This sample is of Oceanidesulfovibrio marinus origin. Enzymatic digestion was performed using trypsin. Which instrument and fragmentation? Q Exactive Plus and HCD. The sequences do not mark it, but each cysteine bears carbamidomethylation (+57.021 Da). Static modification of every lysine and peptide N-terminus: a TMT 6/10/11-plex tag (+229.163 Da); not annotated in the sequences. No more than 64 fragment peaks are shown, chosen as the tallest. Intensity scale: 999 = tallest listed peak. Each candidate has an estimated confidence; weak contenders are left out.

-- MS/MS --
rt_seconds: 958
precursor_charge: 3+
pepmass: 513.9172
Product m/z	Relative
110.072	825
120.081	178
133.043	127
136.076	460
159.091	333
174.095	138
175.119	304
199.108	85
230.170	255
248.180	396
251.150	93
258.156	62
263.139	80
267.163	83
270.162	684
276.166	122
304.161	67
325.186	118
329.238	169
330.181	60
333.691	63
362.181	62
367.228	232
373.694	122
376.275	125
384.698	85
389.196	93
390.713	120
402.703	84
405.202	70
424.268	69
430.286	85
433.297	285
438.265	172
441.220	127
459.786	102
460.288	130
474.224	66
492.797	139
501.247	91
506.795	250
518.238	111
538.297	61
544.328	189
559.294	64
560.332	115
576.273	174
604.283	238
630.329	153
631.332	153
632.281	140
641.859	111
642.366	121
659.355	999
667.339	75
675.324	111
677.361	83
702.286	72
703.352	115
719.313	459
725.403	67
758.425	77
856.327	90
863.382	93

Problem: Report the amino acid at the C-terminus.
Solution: The residue is arginine (R).

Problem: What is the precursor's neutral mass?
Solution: It comes to 1538.730 Da, via (m/z − 1.00728) × 3.

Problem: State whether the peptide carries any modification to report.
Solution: None.

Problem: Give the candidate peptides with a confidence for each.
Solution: HFYCVYHER, probability 99%

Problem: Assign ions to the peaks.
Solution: {"b3-H2O": 659.355, "imm H": 110.072, "imm Y": 136.076, "y1": 175.119, "tag ion": 230.170, "y4": 604.283, "b1": 367.228, "imm F": 120.081, "y3": 441.220, "imm C(cam)": 133.043, "y5": 703.352, "y6": 863.382, "b3": 677.361, "y2": 304.161, "b3-H2O++": 330.181}

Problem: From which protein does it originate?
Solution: LysR family transcriptional regulator (DQK91_15985, A0A6P1ZDB4), residues 270 to 278.

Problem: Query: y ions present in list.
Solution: y1, y2, y3, y4, y5 and y6.

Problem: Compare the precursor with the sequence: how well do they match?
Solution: The calculated m/z is 513.9170, so the error is +0.4 ppm.

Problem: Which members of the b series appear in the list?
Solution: b1 and b3.